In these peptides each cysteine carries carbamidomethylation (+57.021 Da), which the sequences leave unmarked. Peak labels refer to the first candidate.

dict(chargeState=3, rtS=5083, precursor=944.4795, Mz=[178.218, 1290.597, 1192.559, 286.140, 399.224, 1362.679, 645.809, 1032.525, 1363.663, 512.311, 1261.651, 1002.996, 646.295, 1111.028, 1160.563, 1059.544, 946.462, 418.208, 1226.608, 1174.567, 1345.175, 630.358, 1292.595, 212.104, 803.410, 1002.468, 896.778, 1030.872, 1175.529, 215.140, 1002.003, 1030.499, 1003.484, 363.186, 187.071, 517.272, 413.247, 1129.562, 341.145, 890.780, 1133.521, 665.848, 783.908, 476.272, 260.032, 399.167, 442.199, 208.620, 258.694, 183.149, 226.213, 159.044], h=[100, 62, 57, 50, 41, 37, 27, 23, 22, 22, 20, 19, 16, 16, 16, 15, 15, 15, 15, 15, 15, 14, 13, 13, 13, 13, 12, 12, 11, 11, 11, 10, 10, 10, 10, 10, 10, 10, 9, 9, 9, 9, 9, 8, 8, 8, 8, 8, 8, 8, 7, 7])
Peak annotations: y3 +TDK 363.19, y4 +I 476.27, y12 1290.60, y12^2+ 645.81, y19^2+ 1111.03, y20^2+ +V 1160.56, b2 +DA 187.07, b3 +V 286.14, b4 +L 399.22, b5 +L 512.31, y11-18 1175.53, b22-17^2+ 1226.61
Peptide call: DAVLLVFANK[GG]QDLPNAM[Oxidation]NAAEITDK
Reliability: 90%
Formula: C122H199N33O42S
Theoretical neutral mass: 2830.4171 Da
Intensity explained: 31%
Bond coverage: 8 of 24
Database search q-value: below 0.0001
Neutral mass: 2830.417 Da
Order taken from the database: D1-A2, F7-L13, P14-E21, T23-K25

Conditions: The sample analysed here came from Homo sapiens. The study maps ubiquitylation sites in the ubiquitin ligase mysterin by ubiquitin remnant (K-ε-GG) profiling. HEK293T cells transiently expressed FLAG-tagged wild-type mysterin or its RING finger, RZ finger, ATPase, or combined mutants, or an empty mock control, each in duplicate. Sample conditions: strain: HEK293T; material: cells; genotype: mysterin wild type overexpression; extract: K-ε-GG ubiquitin remnant peptide enrichment. The enzyme used for digestion was trypsin. Spectra were acquired by HCD fragmentation; the instrument was Orbitrap Fusion Lumos.